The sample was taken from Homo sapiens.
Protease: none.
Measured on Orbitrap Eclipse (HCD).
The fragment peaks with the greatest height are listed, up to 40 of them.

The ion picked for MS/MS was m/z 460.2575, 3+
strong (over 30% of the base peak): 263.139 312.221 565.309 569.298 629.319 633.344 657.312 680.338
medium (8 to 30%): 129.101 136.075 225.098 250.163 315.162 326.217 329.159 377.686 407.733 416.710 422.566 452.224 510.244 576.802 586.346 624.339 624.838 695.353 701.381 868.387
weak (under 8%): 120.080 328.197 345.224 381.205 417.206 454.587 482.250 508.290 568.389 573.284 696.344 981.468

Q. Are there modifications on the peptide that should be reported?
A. No, none.

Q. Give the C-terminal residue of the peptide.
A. L/I = leucine or isoleucine.

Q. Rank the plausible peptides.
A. LKRLGMDGYRGI (99%)

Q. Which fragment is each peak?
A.
345.22  y3
508.29  y4
565.31  y5
680.34  y6
868.39  y8
981.47  y9
569.30  y10++
633.34  y11++
422.57  y11+++
568.39  b5
407.73  b7++
624.34  b11++
328.20  y3-NH3
624.84  y11-NH3++
454.59  prec-NH3+++
136.08  immonium Y